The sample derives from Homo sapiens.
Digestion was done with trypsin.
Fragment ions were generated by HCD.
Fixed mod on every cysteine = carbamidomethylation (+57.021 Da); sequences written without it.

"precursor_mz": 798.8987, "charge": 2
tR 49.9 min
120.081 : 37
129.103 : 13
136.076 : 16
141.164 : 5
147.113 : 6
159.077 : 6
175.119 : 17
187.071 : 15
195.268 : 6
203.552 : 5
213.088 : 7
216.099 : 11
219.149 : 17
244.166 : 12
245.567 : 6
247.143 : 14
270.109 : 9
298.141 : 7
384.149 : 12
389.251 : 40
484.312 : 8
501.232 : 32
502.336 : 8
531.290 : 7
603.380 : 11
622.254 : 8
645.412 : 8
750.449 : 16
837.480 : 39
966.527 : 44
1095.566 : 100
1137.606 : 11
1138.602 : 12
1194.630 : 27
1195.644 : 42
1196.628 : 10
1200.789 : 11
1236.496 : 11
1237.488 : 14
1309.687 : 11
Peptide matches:
1) DATNVEESFTILTR selected as M+1, fairly high
Elemental formula: C68H110N18O26
Matched intensity: 67%
Assigned peaks:
120.081 : 37 F immonium
129.103 : 13 unknown
136.076 : 16 unknown
141.164 : 5 unknown
147.113 : 6 unknown
159.077 : 6 a2
175.119 : 17 y1
187.071 : 15 b2
195.268 : 6 unknown
203.552 : 5 unknown
213.088 : 7 unknown
216.099 : 11 int(TN)
219.149 : 17 unknown
244.166 : 12 unknown
245.567 : 6 unknown
247.143 : 14 unknown
270.109 : 9 b3-H2O
298.141 : 7 unknown
384.149 : 12 b4-H2O
389.251 : 40 y3
484.312 : 8 unknown
501.232 : 32 b5
502.336 : 8 y4
531.290 : 7 unknown
603.380 : 11 y5
622.254 : 8 unknown
645.412 : 8 unknown
750.449 : 16 y6
837.480 : 39 y7
966.527 : 44 y8
1095.566 : 100 y9
1137.606 : 11 unknown
1138.602 : 12 unknown
1194.630 : 27 y10
1195.644 : 42 y10 M+1
1196.628 : 10 unknown
1200.789 : 11 unknown
1236.496 : 11 unknown
1237.488 : 14 unknown
1309.687 : 11 unknown